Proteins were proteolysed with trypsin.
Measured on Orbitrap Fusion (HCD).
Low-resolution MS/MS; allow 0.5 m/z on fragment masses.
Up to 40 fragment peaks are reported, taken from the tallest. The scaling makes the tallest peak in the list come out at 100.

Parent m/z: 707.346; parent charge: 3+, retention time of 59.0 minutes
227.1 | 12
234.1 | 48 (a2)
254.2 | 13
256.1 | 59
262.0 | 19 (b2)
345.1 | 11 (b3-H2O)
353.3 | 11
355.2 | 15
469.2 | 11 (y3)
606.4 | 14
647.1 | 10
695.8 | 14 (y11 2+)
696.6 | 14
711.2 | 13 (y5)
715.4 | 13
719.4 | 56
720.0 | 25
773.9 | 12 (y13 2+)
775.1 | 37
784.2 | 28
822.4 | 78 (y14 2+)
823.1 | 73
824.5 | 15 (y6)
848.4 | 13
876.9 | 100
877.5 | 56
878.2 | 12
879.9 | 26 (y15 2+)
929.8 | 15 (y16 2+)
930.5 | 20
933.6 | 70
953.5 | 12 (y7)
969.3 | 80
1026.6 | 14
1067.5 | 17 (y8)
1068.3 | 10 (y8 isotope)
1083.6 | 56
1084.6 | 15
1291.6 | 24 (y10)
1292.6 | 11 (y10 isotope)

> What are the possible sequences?
1. NFTNPGVVSHNEILEMYR: 99%

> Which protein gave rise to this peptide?
Trifunctional UDP-glucose 4,6-dehydratase/UDP-4-keto-6-deoxy-D-glucose 3,5-epimerase/UDP-4-keto-L-rhamnose-reductase RHM1 (RHM1, Q9SYM5), residues 592 to 609 (shared; other genes: 3).

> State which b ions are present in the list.
b2.

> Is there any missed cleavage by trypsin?
None.